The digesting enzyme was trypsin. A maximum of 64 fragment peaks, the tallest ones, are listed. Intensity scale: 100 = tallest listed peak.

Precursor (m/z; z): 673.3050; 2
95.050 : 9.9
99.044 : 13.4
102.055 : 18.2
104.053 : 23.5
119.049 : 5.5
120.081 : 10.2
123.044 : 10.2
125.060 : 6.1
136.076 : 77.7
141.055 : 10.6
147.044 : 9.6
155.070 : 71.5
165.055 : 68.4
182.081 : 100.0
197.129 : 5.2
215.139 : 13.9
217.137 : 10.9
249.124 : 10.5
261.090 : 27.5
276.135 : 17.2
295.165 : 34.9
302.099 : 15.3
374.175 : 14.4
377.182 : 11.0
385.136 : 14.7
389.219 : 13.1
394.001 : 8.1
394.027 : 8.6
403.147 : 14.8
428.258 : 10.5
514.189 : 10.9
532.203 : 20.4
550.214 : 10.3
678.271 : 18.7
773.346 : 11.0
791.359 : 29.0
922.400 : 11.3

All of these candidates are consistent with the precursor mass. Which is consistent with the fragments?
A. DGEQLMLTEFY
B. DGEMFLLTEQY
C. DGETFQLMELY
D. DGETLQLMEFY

Best fit: C
How many b and y ions match? 2 for A, 2 for B, 8 for C and 3 for D.

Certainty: 99%
Fragment ions: y1+ at 182.08 | y2+ at 295.17 | b3+ at 302.10 | b4+ at 403.15 | b5+ at 550.21 | b6+ at 678.27 | b7+ at 791.36 | b8+ at 922.40 | b4-H2O+ at 385.14 | b5-H2O+ at 532.20 | b7-H2O+ at 773.35 | internal TF at 249.12 | internal ME at 261.09 | internal FQ at 276.14 | internal LME at 374.18 | internal TFQ at 377.18 | internal FQL at 389.22 | imm. E at 102.06 | imm. M at 104.05 | imm. F at 120.08 | imm. Y at 136.08